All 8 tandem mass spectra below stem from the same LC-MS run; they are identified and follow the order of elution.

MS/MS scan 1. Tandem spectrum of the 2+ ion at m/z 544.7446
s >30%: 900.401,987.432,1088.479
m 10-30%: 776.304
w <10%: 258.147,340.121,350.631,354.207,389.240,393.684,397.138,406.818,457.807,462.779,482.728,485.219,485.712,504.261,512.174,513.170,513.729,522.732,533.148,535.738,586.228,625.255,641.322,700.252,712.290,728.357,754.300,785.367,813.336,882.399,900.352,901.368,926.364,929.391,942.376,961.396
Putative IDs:
- TSN(deam)GSHDLEK (95%)
Fragment assignments: y(3) 389.240, y(4) 504.261, y(5) 641.322, y(6) 728.357, y(7) 785.367, y(8) 900.401, y(9) 987.432, b(7) 700.252, b(7) 2+ 350.631, b(8) 813.336, b(9) 942.376, y(2)-H2O 258.147, y(8)-H2O 882.399, y(9)-H2O 2+ 485.219, y(9)-NH3 2+ 485.712, precursor-H2O 2+ 535.738, precursor 1088.479

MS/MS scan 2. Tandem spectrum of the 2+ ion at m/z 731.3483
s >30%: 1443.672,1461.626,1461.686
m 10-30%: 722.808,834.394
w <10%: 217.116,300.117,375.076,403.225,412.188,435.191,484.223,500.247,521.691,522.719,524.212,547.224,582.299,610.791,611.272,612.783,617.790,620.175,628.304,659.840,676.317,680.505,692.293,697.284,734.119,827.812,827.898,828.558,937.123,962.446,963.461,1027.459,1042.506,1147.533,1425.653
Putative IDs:
- QVSGGAQGTASDVER (90%)
Fragment assignments: y(3) 403.225, y(6) 676.317, y(8) 834.394, y(9) 962.446, y(12) 1147.533, y(13) 2+ 617.790, b(6) 500.247, b(7) 628.304, b(5)-NH3 412.188, b(7)-NH3 611.272, precursor 1461.686

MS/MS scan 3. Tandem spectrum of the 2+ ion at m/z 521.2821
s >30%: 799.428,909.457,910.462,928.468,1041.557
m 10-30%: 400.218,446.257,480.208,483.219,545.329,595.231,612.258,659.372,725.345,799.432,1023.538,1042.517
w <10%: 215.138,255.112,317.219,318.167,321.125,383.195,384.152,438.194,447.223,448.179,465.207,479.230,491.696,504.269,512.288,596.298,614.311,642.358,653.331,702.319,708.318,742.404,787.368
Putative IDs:
- LEGT(-h2o)NVEIGK (90%)
Fragment assignments: y(3) 317.219, y(4) 446.257, y(5) 545.329, y(6) 659.372, y(7) 742.404, y(8) 799.432, y(8) 2+ 400.218, y(9) 928.468, b(4) 383.195, b(6) 596.298, b(7) 725.345, y(6)-NH3 642.358, y(9)-H2O 910.462, b(5)-H2O 479.230, b(5)-NH3 480.208, b(7)-NH3 708.318, a(2) 215.138, precursor 1041.557, internal EGT(-h2o)N 384.152

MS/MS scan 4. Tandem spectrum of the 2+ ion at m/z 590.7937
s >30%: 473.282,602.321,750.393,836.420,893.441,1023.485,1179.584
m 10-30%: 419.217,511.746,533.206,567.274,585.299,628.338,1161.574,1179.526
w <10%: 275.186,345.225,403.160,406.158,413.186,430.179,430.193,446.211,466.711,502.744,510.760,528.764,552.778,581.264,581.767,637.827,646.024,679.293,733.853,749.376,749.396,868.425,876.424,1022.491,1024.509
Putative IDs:
- GVEGSFEQAVR picked at isotope +2 (99%)
Fragment assignments: y(3) 345.225, y(4) 473.282, y(5) 602.321, y(6) 749.396, y(7) 836.420, y(8) 893.441, y(9) 1022.491, y(9) 2+ 511.746, b(5) 430.193, y(5)-NH3 585.299, y(8)-NH3 876.424, y(9)-H2O 2+ 502.744, y(10)-NH3 2+ 552.778, y(6) iso1 750.393

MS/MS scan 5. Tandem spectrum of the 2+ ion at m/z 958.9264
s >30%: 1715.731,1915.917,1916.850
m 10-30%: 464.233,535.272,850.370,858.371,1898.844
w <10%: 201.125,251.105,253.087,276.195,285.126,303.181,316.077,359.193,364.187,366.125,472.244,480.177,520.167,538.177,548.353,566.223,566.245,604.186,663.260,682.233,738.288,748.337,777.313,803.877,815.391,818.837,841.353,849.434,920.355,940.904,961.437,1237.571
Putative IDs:
- TVYSN(deam)DGGSWNTVASTEK (85%)
Fragment assignments: y(4) 464.233, y(5) 535.272, y(8) 849.434, b(2) 201.125, b(3) 364.187, b(5) 566.245, b(7) 738.288, y(3)-H2O 359.193, y(16)-NH3 2+ 850.370, b(6)-H2O 663.260, b(8)-H2O 777.313, precursor 1916.850

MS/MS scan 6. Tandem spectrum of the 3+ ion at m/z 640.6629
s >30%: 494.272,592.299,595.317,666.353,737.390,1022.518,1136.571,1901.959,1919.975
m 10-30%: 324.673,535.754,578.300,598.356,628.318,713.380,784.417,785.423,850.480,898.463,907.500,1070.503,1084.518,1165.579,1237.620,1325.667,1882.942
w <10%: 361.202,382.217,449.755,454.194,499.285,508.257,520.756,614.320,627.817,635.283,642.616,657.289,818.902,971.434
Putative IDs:
- VGKVDVDANN(deam)GLAATYGVR (99%)
Fragment assignments: y(4) 494.272, y(5) 595.317, y(6) 666.353, y(7) 737.390, y(8) 850.480, y(9) 907.500, y(10) 1022.518, y(11) 1136.571, b(5) 499.285, b(6) 598.356, b(7) 713.380, b(8) 784.417, b(9) 898.463, b(11) 1070.503, b(11) 2+ 535.754, b(12) 2+ 592.299, b(13) 2+ 627.817, b(14) 1325.667, y(5)-NH3 578.300, y(6)-H2O 2+ 324.673, b(12)-H2O 1165.579, b(13)-NH3 1237.620, precursor 1919.975

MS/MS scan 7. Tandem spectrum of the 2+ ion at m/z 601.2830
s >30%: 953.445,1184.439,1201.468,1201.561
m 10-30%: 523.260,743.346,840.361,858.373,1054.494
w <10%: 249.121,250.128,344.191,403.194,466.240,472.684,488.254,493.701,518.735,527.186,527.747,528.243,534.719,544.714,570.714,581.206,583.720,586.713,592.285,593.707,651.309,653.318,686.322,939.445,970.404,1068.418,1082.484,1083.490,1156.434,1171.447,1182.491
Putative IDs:
- FTLD(-h2o)GYGAYGR (90%)
Fragment assignments: y(4) 466.240, y(5) 523.260, y(6) 686.322, y(7) 743.346, y(8) 840.361, y(9) 953.445, y(10) 1054.494, y(10) 2+ 527.747, b(2) 249.121, b(3)-H2O 344.191, precursor-H2O 2+ 592.285, precursor 1201.561

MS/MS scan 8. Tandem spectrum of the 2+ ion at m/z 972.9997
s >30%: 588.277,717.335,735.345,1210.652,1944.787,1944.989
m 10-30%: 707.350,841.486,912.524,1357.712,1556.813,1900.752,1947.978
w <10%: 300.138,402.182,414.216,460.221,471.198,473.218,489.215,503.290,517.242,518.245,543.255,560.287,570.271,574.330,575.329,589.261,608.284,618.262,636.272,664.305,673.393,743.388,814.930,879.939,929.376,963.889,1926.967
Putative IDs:
- VSMAAGAFPSNAPAVASAAVR (99%)
Fragment assignments: y(5) 503.290, y(6) 574.330, y(7) 673.393, y(9) 841.486, y(10) 912.524, y(13) 1210.652, y(14) 1357.712, y(16) 2+ 743.388, y(17) 1556.813, y(19) 2+ 879.939, b(5) 460.221, b(6) 517.242, b(7) 588.277, b(8) 735.345, b(3)-H2O 300.138, b(7)-H2O 570.271, b(8)-H2O 717.335, a(7) 560.287, a(8) 707.350, precursor 1944.989

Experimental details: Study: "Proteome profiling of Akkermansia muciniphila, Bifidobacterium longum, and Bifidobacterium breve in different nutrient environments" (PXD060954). Sample: Akkermansia muciniphila ATCC BAA-835. The study asks how glycans shape growth and protein expression of Akkermansia muciniphila, Bifidobacterium breve and Bifidobacterium longum in monoculture and pairwise co-culture. Cultures were grown anaerobically for 24 h in BHI base medium alone or with glucose + N-acetylglucosamine, mucin or arabinoxylan, with three biological replicates each, and analysed by label-free proteomics. The sample: strain: ATCC BAA-835; treatment: monoculture; medium: BHI base medium; material: cell pellet; time: 24 h. For digestion, trypsin was used. Tandem mass spectra were obtained on timsTOF Pro.